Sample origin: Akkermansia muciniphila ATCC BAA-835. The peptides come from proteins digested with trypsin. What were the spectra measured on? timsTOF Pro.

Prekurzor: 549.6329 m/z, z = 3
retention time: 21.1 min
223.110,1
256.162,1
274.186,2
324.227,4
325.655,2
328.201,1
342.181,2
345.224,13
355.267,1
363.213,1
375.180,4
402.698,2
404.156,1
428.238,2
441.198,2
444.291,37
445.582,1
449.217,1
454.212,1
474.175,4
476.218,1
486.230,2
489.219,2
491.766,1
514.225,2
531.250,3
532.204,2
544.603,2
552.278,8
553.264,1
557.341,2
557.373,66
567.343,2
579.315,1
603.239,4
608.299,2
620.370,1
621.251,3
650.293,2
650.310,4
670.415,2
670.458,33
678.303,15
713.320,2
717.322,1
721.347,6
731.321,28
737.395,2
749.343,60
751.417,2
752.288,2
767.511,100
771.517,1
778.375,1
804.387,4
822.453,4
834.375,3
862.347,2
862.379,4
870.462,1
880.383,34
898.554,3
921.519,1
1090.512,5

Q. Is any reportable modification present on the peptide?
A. No, there is none to report.

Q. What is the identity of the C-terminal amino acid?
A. That is arginine (R).

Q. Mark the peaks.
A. 274.186: y2 | 345.224: y3 | 444.291: y4 | 557.373: y5 | 670.458: y6 | 767.511: y7 | 898.554: y8 | 678.303: b6 | 749.343: b7 | 375.180: b7++ | 880.383: b8 | 489.219: b9++ | 1090.512: b10 | 328.201: y3-NH3 | 531.250: b5-H2O | 862.379: b8-H2O | 650.310: a6 | 721.347: a7 | 324.227: internal PLL | 342.181: internal MPL

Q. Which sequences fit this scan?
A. KFGDTEAMPLLVAVR
Conf.: 99%

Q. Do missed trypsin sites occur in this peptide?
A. Yes; the enzyme missed 1, after K1.

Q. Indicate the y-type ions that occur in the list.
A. y2, y3, y4, y5, y6, y7 and y8.

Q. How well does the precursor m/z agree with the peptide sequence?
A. The calculated m/z is 549.6360, so the error is -5.6 ppm.